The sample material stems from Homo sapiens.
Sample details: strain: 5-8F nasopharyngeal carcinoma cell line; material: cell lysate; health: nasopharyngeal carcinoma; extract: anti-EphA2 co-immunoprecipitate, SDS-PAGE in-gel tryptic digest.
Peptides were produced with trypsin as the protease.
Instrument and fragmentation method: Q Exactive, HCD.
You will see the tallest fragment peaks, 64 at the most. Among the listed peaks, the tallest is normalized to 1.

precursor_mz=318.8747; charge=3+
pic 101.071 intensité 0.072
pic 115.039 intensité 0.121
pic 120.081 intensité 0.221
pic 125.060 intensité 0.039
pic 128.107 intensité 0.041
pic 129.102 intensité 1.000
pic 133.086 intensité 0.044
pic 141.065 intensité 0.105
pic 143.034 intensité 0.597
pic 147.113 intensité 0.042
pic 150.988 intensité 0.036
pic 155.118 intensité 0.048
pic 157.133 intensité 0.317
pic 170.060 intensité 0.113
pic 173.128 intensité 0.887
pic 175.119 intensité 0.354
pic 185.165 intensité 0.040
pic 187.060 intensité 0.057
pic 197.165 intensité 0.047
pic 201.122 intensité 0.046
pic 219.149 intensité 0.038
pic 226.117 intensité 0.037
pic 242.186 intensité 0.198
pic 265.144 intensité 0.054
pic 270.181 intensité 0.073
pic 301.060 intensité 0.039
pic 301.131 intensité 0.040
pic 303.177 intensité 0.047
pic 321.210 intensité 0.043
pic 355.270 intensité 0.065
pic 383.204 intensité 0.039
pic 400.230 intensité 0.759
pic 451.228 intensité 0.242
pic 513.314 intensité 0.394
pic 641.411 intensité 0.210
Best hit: TVLKIPQR
ID confidence: 0.99
Chemical formula: C43H79N13O11
Matched intensity: 48%
Protein: Mitochondrial inner membrane protein OXA1L (OXA1L, Q15070)
Position in protein: 340-347
Species: Homo sapiens
Precursor neutral mass: 953.602 Da
Annotation:
173.128	a2
400.230	y3
513.314	y4
175.119	y1
641.411	y5
242.186	internal-LK
101.071	immonium Q
355.270	internal-LKI
303.177	y2
201.122	b2
321.210	y5++
383.204	y3-NH3
226.117	internal-PQ